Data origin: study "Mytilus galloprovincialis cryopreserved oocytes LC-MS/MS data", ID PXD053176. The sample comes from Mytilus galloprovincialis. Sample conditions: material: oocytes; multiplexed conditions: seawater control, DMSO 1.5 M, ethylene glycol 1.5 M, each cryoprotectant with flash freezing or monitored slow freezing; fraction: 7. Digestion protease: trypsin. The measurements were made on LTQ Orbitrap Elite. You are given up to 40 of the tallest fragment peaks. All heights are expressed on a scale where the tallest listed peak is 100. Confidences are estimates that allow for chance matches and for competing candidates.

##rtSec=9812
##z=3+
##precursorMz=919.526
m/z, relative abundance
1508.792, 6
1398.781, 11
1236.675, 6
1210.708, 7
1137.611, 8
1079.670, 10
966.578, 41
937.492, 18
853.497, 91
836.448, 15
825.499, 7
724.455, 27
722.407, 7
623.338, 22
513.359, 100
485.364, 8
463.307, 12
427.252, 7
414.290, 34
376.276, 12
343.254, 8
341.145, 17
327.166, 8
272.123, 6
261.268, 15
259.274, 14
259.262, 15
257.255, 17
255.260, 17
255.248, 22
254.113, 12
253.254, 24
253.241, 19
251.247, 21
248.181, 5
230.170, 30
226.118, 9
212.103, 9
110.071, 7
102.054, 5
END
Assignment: [TMT6plex]-LAVPNEIIVAPSSVSLTNVC[Carbamidomethyl]SK[TMT6plex]
Confidence in the match: 0.99
Alternative assignments: none
PTMs: a TMT 6/10/11-plex tag on the N-terminus, carbamidomethylation on C20 and a TMT 6/10/11-plex tag on K22 | Calculated monoisotopic mass: 2755.5559 Da | Intensity explained: 69% | Backbone bonds with an ion: 15 of 21 | From protein: Vitellogenin receptor (MGAL_10B056992, A0A8B6FRG8) | Location: 321-342 | Species: Mytilus galloprovincialis | Measured neutral mass: 2755.556 Da | Residues the ladder does not order: P4-N5, V9-S13, S15-L16
Ion assignments: 513.359 b3; 853.497 b6; 966.578 b7; 414.290 b2; 230.170 cleaved tag; 724.455 b5; 623.338 y3; 937.492 y6; 341.145 int. PNE; 836.448 y5; 254.113 int. PSS-H2O; 463.307 y2; 376.276 y1; 1079.670 b8; 212.103 int. PN; 485.364 a3; 1137.611 y8; 343.254 b1; 722.407 y4; 825.499 a6; 1236.675 y9; 272.123 int. PSS; 102.054 imm(E)